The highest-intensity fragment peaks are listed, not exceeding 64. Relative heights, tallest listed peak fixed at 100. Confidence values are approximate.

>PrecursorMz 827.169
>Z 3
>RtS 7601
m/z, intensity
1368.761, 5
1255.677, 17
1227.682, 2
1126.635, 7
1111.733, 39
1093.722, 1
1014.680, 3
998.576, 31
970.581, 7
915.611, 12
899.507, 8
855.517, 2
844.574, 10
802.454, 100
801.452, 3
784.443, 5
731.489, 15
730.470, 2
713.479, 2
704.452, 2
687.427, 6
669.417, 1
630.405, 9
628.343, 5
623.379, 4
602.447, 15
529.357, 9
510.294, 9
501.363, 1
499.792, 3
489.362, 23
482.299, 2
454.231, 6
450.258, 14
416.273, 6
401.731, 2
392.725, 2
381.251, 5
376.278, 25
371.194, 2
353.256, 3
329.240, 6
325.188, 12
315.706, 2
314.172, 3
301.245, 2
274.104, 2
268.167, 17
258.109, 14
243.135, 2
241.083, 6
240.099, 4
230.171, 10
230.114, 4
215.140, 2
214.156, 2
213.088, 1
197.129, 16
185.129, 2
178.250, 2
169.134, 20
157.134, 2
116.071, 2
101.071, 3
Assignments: 376.278 y1 +K[TMT6plex], 489.362 y2 +L, 602.447 y3 +I, 731.489 y4 +E, 844.574 y5 +L, 915.611 y6 +A, 1014.680 y7 +V, 1111.733 y8 +P, 329.240 b1 +[TMT6plex]-V, 416.273 b2 +S, 529.357 b3 +L, 630.405 b4 +T, 687.427 b5 +G, 802.454 b6 +D, 899.507 b7 +P, 998.576 b8 +V, 1126.635 b9 +Q, 1255.677 b10 +E, 1368.761 b11 +I, 713.479 y4-H2O, 1093.722 y8-H2O, 669.417 b5-H2O, 784.443 b6-H2O, 301.245 a1, 501.363 a3, 970.581 a8, 1227.682 a10, 157.134 internal AL-CO, 169.134 internal PV-CO, 185.129 internal AL, 197.129 internal PV, 213.088 internal DP, 215.140 internal LT, 230.114 internal QE-CO, 240.099 internal QE-H2O, 243.135 internal EI, 258.109 internal QE, 268.167 internal PVA, 274.104 internal TGD, 314.172 internal ALE, 325.188 internal PVQ, 371.194 internal QEI, 381.251 internal IPVA, 454.231 internal PVQE, 510.294 internal PVALE, 623.379 internal PVALEI, 101.071 imm. Q, 230.171 intact tag
Candidates:
1. [TMT6plex]-VSLTGDPVQEIPVALEILK[TMT6plex]: 99%
Calculated mass: 2478.4715 Da
Bonds covered: 18 of 18
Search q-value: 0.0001
Protein match: 4-hydroxy-3-methylbut-2-en-1-yl diphosphate synthase (flavodoxin) (ispG, B8FR29)
Residues: 232-250
Taxon: Desulfitobacterium hafniense
Neutral mass: 2478.485 Da
Stretches of unproven order: none

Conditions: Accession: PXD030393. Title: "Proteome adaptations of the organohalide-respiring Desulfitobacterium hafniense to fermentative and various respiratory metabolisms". Source species: Desulfitobacterium hafniense DCB-2. Conditions of this sample: strain: DCB-2; material: cells; extract: OFF-Gel peptide fraction; fraction: 01. The sample was digested using trypsin. Acquired on Orbitrap Fusion Lumos with HCD.